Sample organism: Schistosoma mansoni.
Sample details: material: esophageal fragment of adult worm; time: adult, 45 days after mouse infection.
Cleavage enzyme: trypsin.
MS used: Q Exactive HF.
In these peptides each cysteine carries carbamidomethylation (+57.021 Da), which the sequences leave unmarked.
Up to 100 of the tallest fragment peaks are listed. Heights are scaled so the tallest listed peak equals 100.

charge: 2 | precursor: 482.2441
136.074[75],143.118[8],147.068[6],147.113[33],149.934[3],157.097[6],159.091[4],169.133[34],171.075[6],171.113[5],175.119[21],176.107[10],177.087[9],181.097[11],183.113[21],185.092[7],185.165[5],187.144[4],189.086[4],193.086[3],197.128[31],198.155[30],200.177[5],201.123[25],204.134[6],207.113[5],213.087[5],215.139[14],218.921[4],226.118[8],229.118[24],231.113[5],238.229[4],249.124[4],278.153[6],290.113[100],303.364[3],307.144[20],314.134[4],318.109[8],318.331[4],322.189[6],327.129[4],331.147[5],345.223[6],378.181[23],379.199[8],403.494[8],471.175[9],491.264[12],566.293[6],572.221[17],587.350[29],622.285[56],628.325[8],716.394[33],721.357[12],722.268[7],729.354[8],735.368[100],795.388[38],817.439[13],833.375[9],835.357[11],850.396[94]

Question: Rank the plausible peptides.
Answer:
* LDINETMK, near certain, 99%

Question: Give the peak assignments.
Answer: 147.11 (y1), 278.15 (y2), 379.20 (y3), 622.29 (y5), 735.37 (y6), 850.40 (y7), 229.12 (b2), 833.38 (y7-NH3), 201.12 (a2)

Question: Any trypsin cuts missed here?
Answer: Missed sites: 0.

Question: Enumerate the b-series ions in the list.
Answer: b2.